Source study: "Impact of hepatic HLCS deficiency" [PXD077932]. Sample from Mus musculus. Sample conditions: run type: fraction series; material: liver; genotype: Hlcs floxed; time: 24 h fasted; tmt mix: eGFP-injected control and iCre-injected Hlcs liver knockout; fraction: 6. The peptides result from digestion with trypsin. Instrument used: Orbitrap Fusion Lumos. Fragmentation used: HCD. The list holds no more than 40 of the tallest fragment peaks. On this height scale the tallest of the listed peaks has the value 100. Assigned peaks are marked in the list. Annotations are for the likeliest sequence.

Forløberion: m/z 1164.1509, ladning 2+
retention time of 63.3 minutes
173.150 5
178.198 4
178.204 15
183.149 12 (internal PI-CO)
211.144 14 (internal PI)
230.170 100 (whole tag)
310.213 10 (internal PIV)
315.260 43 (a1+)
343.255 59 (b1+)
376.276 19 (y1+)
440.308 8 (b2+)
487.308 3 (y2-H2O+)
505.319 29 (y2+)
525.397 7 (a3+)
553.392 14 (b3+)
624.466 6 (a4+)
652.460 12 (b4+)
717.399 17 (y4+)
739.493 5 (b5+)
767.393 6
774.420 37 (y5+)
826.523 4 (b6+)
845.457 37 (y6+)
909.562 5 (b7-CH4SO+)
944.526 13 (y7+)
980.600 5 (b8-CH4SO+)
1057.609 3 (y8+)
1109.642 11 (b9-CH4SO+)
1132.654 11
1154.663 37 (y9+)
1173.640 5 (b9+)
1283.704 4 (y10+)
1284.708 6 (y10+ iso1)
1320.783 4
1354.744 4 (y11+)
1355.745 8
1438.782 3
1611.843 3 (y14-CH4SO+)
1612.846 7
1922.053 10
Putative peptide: [TMT6plex]-IPIVSSM[Oxidation]AEPLVAGPDEK[TMT6plex]
Confidence in the match: 99%
Close rivals: none close
Calculated monoisotopic mass: 2326.2860 Da
Precursor mass error: +0.5 ppm
Cleavages seen: 16 of 17
Residues whose order the peaks leave open: P15-D16